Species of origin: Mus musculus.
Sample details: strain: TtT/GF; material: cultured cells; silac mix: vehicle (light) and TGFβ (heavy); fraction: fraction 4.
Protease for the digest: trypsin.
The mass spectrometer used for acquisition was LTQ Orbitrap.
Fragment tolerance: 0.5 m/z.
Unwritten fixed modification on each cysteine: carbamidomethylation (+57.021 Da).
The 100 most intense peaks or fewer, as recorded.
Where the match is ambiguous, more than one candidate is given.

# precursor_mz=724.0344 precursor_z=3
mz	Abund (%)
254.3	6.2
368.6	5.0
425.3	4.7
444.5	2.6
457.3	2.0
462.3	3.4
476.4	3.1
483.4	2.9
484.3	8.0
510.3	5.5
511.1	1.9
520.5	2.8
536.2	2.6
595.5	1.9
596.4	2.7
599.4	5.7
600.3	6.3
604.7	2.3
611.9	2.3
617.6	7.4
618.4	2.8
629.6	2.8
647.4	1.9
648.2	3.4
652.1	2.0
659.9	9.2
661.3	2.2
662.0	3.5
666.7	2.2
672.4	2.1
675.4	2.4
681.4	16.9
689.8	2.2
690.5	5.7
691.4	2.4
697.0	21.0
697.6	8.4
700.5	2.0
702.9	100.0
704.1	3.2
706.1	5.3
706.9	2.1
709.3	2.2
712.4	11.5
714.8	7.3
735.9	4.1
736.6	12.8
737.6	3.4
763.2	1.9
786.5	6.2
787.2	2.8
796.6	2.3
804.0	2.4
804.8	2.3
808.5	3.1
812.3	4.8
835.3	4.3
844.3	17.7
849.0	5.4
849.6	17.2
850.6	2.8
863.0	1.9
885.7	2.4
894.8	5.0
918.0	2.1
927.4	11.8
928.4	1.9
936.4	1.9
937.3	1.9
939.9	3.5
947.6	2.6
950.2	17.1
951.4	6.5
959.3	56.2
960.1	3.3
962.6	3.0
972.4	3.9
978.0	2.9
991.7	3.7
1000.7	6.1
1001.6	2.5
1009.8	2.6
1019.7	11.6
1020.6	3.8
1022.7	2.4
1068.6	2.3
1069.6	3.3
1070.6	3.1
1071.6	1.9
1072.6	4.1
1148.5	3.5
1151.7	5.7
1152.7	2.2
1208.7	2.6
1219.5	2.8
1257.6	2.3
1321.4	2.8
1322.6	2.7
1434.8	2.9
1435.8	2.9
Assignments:
m/z 254.3: y2 +TK[Label:13C(6)]
m/z 599.4: y5 +DTE
m/z 736.6: y6 +H
m/z 849.6: y7 +I
m/z 1019.7: y9 +GI
m/z 681.4: y18+++
m/z 520.5: b4
m/z 690.5: b6 +AV
m/z 1022.7: b9 +NM[Oxidation]A
m/z 1151.7: b10 +E
m/z 1208.7: b11 +G
m/z 1434.8: b13 +II
m/z 844.3: b15++ +HD
m/z 959.3: b17++ +TE
m/z 950.2: b17-H2O++
m/z 691.4: b6 iso1
m/z 737.6: y6 iso1
m/z 850.6: y7 iso1
m/z 1020.6: y9 iso1
m/z 1152.7: b10 iso1
m/z 1435.8: b13 iso1
Plausible peptides: {"ER[Label:13C(6)]VEAVNM[Oxidation]AEGIIHDTETK[Label:13C(6)]": "very high, 99%"}
PTMs: a heavy SILAC label on R2, oxidation on M8 and a heavy SILAC label on K19; Formula: C77[13C]12H148N26O34S; Share of listed intensity explained: 33%; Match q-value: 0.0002; From protein: Stress-70 protein, mitochondrial (Hspa9, P38647); Position in protein: 577-595; Protein's organism: Mus musculus